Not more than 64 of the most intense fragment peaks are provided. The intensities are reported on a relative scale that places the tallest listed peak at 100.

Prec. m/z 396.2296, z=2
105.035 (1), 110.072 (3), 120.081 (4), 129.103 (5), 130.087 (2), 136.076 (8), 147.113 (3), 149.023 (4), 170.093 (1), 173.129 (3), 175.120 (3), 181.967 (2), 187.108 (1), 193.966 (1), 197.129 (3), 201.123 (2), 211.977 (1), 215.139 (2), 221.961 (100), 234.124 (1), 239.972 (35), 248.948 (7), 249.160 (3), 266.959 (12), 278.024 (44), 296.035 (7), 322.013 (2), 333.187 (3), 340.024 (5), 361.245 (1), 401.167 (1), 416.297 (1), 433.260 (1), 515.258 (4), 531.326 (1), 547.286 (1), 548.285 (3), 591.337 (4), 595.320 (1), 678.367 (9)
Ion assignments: 147.11 y1 | 361.25 y3 | 591.34 y5 | 678.37 y6 | 201.12 b2 | 129.10 y1-H2O | 130.09 y1-NH3 | 173.13 a2
Candidate sequences:
- LSTETIK [fairly confident, 90%]
Modifications: none; Error: +1.3 ppm; Neutral mass: 790.445 Da

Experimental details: The proteins were cleaved with trypsin. For these measurements the instrument was Orbitrap Fusion. These are deconvoluted peaks, so an ion of higher charge, the precursor included, can appear at its 1+ m/z.